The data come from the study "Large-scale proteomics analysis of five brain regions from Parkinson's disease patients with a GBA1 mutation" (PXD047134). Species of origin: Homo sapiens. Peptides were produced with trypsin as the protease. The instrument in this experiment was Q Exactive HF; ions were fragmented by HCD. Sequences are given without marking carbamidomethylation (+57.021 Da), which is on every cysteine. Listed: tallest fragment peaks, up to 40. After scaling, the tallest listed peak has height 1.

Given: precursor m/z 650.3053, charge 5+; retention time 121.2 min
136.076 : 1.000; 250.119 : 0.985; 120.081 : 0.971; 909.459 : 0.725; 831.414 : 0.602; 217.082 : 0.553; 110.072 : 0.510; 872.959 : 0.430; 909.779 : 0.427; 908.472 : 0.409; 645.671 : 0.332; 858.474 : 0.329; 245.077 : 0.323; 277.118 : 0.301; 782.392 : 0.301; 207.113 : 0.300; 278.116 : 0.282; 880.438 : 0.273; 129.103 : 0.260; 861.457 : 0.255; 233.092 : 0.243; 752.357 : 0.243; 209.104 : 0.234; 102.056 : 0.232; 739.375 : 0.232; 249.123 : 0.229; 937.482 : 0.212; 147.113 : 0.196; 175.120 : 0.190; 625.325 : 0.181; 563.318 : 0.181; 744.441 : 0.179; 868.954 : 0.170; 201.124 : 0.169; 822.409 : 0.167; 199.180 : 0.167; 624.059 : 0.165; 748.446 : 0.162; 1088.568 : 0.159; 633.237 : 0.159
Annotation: 147.11 y_1; 625.33 y_11^2; 868.95 y_15^2; 937.48 y_16^2; 739.38 y_19^3; 782.39 y_20^3; 831.41 y_21^3; 880.44 y_22^3; 909.46 y_23^3; 278.12 b_2; 129.10 y_1-H2O; 250.12 a_2; 217.08 internal-ES; 245.08 internal-DE; 249.12 internal-FE-CO; 277.12 internal-FE; 102.06 immonium E; 110.07 immonium H; 120.08 immonium F; 136.08 immonium Y
Rank 1: NYDESFFEDQVHHRPPASEYTMHLGLK
Assignment confidence: 90%
Alternatives: none found
Calculated monoisotopic mass: 3246.4829 Da
Mass error: +2.2 ppm
Intensity explained: 64%
Bonds covered: 10 of 26
From protein: Catenin delta-2 (CTNND2, Q9UQB3)
Protein positions: 1166-1192
Precursor neutral mass: 3246.490 Da
Order not shown by the fragments: N1-Y2, D3-E4, D9-V11, H13-P16, A17-L26